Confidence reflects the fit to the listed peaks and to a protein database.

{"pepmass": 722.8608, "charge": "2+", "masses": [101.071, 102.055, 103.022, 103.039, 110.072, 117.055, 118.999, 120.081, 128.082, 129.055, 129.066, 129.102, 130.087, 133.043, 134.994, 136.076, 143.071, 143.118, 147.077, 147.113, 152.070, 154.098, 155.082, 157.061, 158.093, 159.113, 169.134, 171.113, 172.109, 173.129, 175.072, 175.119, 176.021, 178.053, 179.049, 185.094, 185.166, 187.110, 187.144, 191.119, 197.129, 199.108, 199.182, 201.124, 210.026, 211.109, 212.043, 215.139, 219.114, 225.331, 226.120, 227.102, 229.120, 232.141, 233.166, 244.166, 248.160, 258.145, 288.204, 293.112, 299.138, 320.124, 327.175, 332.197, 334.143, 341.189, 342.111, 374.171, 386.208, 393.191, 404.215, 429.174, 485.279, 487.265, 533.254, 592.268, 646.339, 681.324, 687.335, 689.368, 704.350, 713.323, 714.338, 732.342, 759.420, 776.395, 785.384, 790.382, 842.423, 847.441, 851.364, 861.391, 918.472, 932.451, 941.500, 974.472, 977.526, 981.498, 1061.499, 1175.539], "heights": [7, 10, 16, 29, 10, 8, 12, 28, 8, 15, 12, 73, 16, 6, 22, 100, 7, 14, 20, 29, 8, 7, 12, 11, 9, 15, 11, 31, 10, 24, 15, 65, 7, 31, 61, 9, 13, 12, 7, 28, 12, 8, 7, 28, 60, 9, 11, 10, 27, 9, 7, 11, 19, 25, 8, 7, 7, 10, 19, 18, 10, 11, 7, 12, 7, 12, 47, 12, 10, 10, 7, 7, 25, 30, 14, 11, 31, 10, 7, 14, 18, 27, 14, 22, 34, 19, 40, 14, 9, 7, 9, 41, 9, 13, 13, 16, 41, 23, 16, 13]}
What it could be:
1. VAVNSLENMPSQR (prob. 0.90)
Formula: C59H101N19O21S | Share of listed intensity explained: 16% | Cleavages seen: 8 of 12 | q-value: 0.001
Peak assignments:
175.119 y1
487.265 y4
732.342 y6
861.391 y7
974.472 y8
1061.499 y9
1175.539 y10
171.113 b2
158.093 y1-NH3
143.118 a2
714.338 precursor-NH3 2+
101.071 Imm-Q
102.055 Imm-E

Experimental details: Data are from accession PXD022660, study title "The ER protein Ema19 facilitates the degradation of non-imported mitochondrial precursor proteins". The study's record names Chlamydomonas reinhardtii and Saccharomyces cerevisiae. Conditions of this sample: material: cell lysate; medium: full medium with 2% glucose; extract: GFP-Trap co-immunoprecipitation, on-bead tryptic digest. Enzyme: trypsin. Note that the instrument was Q Exactive HF. Fragment m/z values are singly charged equivalents where a charge could be assigned, and as recorded otherwise.